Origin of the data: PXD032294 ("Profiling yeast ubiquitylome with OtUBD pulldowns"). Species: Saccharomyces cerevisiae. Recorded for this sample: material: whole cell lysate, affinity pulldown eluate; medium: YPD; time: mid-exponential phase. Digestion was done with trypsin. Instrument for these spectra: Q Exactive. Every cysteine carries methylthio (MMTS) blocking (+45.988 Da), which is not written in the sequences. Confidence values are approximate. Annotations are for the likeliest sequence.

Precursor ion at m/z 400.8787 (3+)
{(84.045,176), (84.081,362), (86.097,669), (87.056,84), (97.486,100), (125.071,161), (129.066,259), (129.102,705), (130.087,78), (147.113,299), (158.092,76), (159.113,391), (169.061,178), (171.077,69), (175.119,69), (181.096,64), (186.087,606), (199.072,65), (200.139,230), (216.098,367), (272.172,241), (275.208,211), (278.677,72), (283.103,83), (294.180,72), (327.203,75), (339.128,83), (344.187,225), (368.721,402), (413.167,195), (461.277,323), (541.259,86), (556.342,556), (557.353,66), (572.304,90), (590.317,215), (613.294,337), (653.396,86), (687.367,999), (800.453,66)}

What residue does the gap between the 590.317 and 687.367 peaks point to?
The spacing of 97.050 matches proline (P), whose residue mass is 97.053.

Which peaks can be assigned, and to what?
y1 147.113, y2 275.208, y4 461.277, y5 590.317, y6 687.367, y6++ 344.187, y7 800.453, b2 216.098, y1-H2O 129.102, y1-NH3 130.087, y5-H2O 572.304, b2-NH3 199.072, internal PEGE 413.167, internal PEGEK 541.259, imm(E-H2O) 84.045, imm(K-NH3) 84.081, imm(L/I) 86.097, imm(N) 87.056

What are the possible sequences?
{"TNANLPEGEKK": 0.99}

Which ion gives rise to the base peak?
The ion observed at m/z 687.367 is y6. It represents the last 6 residues (PEGEKK), charge 1+.

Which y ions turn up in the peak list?
y1, y2, y4, y5, y6 and y7.

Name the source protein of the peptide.
Threonine synthase (THR4, P16120), residues 142 to 152.

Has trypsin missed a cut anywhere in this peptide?
1: after K10.